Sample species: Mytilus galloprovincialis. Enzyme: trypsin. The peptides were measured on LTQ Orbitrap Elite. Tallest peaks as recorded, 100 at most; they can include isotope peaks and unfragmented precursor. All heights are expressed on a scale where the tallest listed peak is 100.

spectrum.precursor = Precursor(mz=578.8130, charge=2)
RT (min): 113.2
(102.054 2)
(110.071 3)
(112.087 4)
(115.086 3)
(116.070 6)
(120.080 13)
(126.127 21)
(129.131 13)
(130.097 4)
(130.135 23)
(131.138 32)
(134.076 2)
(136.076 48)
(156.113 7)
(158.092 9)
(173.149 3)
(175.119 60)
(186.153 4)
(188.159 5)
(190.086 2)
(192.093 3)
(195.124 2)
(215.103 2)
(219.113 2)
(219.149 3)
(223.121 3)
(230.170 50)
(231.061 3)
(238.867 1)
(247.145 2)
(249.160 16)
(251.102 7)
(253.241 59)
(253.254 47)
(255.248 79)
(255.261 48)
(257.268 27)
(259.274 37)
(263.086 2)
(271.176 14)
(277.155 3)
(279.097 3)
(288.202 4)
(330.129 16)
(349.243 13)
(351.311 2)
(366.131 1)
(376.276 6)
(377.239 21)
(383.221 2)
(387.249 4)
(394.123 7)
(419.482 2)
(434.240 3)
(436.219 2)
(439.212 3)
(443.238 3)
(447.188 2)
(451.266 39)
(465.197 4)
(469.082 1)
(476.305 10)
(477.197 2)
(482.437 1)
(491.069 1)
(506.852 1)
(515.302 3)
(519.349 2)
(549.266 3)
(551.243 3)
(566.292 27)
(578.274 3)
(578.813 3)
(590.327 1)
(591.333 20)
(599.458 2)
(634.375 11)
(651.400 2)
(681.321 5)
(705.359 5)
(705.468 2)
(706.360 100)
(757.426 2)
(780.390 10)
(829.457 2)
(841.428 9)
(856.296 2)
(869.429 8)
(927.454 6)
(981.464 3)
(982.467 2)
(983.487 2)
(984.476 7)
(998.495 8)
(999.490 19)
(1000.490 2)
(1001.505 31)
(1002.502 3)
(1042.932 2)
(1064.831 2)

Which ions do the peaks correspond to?
mz,ion
175.119,y1
288.202,y2
451.266,y3
566.292,y4
681.321,y5
780.390,y6
377.239,b1
476.305,b2
591.333,b3
706.360,b4
869.429,b5
158.092,y1-NH3
271.176,y2-NH3
434.240,y3-NH3
549.266,y4-NH3
349.243,a1
841.428,a5
578.813,p++
330.129,VDD internal
394.123,DDY internal
112.087,Imm-R-NH3
120.080,Imm-F
136.076,Imm-Y
230.170,tag ion
126.127,reporter ion
129.131,reporter ion
130.135,reporter ion
131.138,reporter ion

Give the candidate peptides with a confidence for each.
[TMT6plex]-FVDDYIR
Assignment confidence: firm

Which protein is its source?
AarF domain-containing kinase (MGAL_10B003965, A0A8B6E1U6), residues 817 to 823 (not unique: other genes encoding it, 1).

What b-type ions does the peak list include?
b1, b2, b3, b4 and b5.

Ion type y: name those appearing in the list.
y1, y2, y3, y4, y5 and y6.